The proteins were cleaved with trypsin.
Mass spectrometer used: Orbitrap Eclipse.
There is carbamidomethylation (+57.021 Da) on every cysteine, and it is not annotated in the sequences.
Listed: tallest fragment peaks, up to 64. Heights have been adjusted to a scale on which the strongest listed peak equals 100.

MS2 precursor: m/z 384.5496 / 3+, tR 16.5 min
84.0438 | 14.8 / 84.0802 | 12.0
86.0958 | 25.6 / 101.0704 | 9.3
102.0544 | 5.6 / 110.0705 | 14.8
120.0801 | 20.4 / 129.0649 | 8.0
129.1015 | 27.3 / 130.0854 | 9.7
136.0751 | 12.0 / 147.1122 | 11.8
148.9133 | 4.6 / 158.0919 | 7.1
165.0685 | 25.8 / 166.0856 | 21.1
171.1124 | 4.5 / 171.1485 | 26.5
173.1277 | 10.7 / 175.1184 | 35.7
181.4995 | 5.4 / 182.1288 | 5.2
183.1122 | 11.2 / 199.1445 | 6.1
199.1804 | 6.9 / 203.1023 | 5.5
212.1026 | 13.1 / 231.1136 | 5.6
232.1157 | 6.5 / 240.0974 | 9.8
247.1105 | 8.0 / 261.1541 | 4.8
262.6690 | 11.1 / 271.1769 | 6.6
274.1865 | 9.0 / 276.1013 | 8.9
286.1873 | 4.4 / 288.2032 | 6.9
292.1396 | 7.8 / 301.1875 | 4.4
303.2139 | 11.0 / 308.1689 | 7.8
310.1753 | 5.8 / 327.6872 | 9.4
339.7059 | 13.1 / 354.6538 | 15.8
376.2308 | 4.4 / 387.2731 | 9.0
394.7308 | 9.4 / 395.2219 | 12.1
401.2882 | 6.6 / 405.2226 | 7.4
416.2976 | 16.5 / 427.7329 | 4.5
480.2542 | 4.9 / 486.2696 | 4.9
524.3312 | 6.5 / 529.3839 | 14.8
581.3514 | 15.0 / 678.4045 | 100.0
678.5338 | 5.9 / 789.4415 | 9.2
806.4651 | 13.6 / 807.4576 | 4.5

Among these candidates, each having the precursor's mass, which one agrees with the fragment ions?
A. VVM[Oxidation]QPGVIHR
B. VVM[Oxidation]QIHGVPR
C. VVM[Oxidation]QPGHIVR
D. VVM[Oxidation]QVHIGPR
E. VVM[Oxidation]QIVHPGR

Option C. Matched b and y fragment ions: 8 for A, 5 for B, 10 for C, 5 for D and 5 for E.

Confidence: confident, 99%
Peak identities: Imm-Q-NH3 = 84.0438, Imm-L/I = 86.0958, Imm-Q = 101.0704, Imm-H = 110.0705, y1-NH3 = 158.0919, a2 = 171.1485, y1 = 175.1184, b2 = 199.1445, int VM[Oxidation] = 247.1105, y4++ = 262.6690, y2 = 274.1865, int M[Oxidation]Q = 276.1013, int PGH = 292.1396, y6++ = 339.7059, y3 = 387.2731, y7-NH3++ = 395.2219, int PGHI = 405.2226, y4 = 524.3312, y5 = 581.3514, y6 = 678.4045, y7-NH3 = 789.4415, y7 = 806.4651